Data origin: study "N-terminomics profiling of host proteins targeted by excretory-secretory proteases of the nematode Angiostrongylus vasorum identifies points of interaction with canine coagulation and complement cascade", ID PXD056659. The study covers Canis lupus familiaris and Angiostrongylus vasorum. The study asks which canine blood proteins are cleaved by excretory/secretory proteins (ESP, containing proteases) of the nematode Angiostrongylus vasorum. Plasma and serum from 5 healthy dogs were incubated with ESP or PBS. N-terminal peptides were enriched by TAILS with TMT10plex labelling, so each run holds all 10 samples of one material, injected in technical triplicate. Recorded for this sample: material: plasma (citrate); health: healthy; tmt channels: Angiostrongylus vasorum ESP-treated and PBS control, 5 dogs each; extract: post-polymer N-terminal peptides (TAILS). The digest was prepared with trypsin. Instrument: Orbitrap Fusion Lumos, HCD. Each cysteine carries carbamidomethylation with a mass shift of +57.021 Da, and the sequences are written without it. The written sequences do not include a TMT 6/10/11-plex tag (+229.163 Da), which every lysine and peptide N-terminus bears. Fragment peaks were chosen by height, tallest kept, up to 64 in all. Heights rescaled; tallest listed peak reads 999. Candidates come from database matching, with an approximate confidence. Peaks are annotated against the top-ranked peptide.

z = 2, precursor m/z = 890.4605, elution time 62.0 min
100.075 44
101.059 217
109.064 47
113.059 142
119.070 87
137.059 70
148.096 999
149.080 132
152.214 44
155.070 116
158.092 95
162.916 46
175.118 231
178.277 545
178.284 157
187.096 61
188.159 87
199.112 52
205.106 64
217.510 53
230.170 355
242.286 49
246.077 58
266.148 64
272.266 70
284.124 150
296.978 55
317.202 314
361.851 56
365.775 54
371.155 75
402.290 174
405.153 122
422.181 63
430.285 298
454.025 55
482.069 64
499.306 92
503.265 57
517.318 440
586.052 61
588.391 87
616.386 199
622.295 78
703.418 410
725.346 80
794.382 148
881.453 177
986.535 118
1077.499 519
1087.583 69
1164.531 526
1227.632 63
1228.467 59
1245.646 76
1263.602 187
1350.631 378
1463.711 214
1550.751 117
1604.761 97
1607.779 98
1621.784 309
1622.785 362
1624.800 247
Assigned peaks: y1-NH3 = 158.092, y1 = 175.118, whole tag = 230.170, internal PGE = 284.124, b1 = 317.202, internal SPGE = 371.155, a2 = 402.290, y3-NH3 = 405.153, y3 = 422.181, b2 = 430.285, b3-H2O = 499.306, b3 = 517.318, a4 = 588.391, b4 = 616.386, y5 = 622.295, b5 = 703.418, y7 = 794.382, precursor-H2O++ = 881.453, b8 = 986.535, y10 = 1077.499, b9 = 1087.583, y11 = 1164.531, b11-H2O = 1227.632, b11 = 1245.646, y12 = 1263.602, y13 = 1350.631, y14 = 1463.711
Peptide: SLSVSPGETASISCR
Estimated probability: 99%
Mods: only the fixed ones; Chemical formula: C70[13C]4H127N20[15N]O27S; Calculated monoisotopic mass: 1778.9036 Da; Mass error: +1.6 ppm; Explained intensity: 53%; Bonds covered: 11 of 14; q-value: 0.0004; Precursor neutral mass: 1778.906 Da